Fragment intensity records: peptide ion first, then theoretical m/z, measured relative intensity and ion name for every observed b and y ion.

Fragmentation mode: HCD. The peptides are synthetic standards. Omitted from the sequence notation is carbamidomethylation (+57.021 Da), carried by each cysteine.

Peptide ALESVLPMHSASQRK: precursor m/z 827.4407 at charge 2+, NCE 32
185.128 / 11 (b2+), 314.171 / 4 (b3+), 401.203 / 9 (b4+), 500.271 / 11 (b5+), 521.267 / 13 (y9++), 577.809 / 13 (y10++),
589.342 / 2 (y5+), 676.374 / 9 (y6+), 735.380 / 7 (y13++), 813.433 / 9 (y7+), 944.473 / 2 (y8+), 1041.526 / 100 (y9+),
1154.610 / 24 (y10+), 1253.678 / 7 (y11+)

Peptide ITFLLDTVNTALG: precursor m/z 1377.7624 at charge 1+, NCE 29
215.139 / 7 (b2+), 362.207 / 76 (b3+), 475.292 / 100 (b4+), 588.376 / 34 (b5+), 703.403 / 30 (b6+), 804.450 / 39 (b7+),
903.519 / 21 (b8+), 1017.562 / 8 (b9+), 1118.609 / 14 (b10+)

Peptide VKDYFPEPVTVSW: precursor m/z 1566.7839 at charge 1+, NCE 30
205.097 / 4 (y1+), 228.171 / 9 (b2+), 292.129 / 16 (y2+), 343.198 / 18 (b3+), 391.198 / 9 (y3+), 492.245 / 8 (y4+),
506.261 / 52 (b4+), 653.329 / 70 (b5+), 688.366 / 100 (y6+), 750.382 / 15 (b6+), 817.409 / 3 (y7+), 879.425 / 89 (b7+),
914.462 / 89 (y8+), 976.477 / 8 (b8+), 1061.530 / 23 (y9+), 1075.546 / 46 (b9+), 1176.594 / 26 (b10+), 1275.662 / 46 (b11+),
1362.694 / 18 (b12+)

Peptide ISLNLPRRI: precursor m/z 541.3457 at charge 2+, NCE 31
132.102 / 2 (y1+), 201.123 / 5 (b2+), 288.203 / 2 (y2+), 384.746 / 2 (y6++), 428.250 / 5 (b4+), 441.288 / 5 (y7++),
475.798 / 5 (b8++), 484.804 / 100 (y8++), 638.387 / 1 (b6+), 968.600 / 2 (y8+)